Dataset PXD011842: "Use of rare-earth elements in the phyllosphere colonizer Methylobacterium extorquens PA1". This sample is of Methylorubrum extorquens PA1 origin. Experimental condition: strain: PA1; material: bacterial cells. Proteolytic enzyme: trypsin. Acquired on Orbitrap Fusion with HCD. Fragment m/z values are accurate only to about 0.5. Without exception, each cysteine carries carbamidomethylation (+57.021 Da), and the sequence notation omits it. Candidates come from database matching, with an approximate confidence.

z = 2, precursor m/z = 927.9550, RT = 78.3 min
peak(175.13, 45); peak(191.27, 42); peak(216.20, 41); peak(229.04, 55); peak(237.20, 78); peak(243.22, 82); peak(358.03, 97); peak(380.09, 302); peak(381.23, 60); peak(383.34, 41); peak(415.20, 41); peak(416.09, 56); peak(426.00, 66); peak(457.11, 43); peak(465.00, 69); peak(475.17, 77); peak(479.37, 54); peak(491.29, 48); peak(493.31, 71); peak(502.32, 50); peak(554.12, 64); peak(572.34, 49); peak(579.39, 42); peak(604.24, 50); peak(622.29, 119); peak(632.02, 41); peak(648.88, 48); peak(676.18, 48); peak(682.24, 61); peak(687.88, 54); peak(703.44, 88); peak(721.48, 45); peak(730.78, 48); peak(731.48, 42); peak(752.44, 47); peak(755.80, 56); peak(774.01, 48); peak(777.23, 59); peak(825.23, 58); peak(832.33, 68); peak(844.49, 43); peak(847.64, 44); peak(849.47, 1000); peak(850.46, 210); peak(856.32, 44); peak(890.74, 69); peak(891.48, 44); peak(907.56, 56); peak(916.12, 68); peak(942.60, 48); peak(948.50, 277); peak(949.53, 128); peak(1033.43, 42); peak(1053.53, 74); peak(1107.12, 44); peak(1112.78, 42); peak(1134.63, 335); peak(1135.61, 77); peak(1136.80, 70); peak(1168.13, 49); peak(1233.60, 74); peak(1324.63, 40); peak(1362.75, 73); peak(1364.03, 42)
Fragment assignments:
175.13 → y1
237.20 → a2
380.09 → b3
381.23 → b3 M+1
475.17 → b4-18
493.31 → b4
604.24 → b5-18
622.29 → b5
703.44 → b6-18
721.48 → b6
752.44 → y6
849.47 → y7
850.46 → y7 M+1
907.56 → b7
948.50 → y8
949.53 → y8 M+1
1134.63 → y9
1135.61 → y9 M+1
1233.60 → y10
1362.75 → y11
Peptide matches:
* TYDIEVWVPGQQTYR (near certain, 99%)
Mods: none; Calculated monoisotopic mass: 1853.8948 Da; Mass error: +0.3 ppm; Matched intensity: 58%; Cleavages seen: 8 of 14; Organism: Methylorubrum extorquens; Measured neutral mass: 1853.895 Da; Residues the ladder does not order: T1-D3, G10-Y14